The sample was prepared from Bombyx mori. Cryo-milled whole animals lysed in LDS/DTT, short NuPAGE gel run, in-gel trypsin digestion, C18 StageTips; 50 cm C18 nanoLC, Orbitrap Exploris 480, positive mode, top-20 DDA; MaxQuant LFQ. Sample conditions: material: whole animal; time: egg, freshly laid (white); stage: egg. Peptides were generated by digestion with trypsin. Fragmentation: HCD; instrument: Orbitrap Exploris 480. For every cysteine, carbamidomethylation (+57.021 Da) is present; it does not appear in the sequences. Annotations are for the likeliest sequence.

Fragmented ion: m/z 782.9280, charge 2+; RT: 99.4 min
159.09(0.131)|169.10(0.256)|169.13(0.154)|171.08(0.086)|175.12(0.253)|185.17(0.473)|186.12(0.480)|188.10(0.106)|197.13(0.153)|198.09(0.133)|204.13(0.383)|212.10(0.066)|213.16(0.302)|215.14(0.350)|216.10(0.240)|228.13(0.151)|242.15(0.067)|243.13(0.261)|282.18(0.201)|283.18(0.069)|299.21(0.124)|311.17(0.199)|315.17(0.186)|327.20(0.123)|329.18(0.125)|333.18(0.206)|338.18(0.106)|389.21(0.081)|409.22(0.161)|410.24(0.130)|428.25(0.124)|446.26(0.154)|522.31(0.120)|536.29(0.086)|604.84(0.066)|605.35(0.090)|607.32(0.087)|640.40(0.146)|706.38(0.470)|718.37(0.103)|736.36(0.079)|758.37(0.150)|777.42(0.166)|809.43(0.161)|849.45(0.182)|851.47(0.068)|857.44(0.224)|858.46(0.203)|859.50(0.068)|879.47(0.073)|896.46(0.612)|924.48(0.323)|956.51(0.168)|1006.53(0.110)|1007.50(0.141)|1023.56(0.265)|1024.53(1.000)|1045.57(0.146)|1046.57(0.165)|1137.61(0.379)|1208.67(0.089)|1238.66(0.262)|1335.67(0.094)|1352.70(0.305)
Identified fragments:
- y(1)+ +R, 175.12
- y(2)+ +Y, 338.18
- y(3)+ +A, 409.22
- y(4)+ +L, 522.31
- y(6)+ +TW, 809.43
- y(7)+ +S, 896.46
- y(8)+ +Q, 1024.53
- y(9)+ +L, 1137.61
- y(10)+ +T, 1238.66
- y(11)+ +N, 1352.70
- b(2)+ +VL, 213.16
- b(3)+ +N, 327.20
- b(4)+ +T, 428.25
- y(8)-NH3+, 1007.50
- y(11)-NH3+, 1335.67
- b(4)-H2O+, 410.24
- a(2)+, 185.17
- a(3)+, 299.21
- int. NT-CO, 188.10
- int. TL-H2O, 197.13
- int. NT-H2O, 198.09
- int. TL, 215.14
- int. NT, 216.10
- int. LN, 228.13
- int. LQ, 242.15
- int. LNT-H2O, 311.17
- int. LNT, 329.18
- W immonium, 159.09
Candidate sequences:
  VLNTLQSTWLAYR [0.99]
Mods: none
Precursor error: +0.3 ppm
Backbone bonds with an ion: 10 of 12
Protein match: Activator 1 subunit 5 (692838, Q2F659)
Taxon: Bombyx mori
Neutral mass: 1563.841 Da
Order not shown by the fragments: V1-L2, T8-W9
Further peaks fit a co-eluting peptide: KGSLEDQVVQTNPVLEAFGNAK (3+, m/z 782.08): b(2)+ 186.12, y(4)+ 389.21, y(5)+ 536.29, y(6)+ 607.32, y(7)+ 736.36, b(7)+ 758.37, y(8)+ 849.45, b(8)+ 857.44, b(9)+ 956.51, y(10)+ 1045.57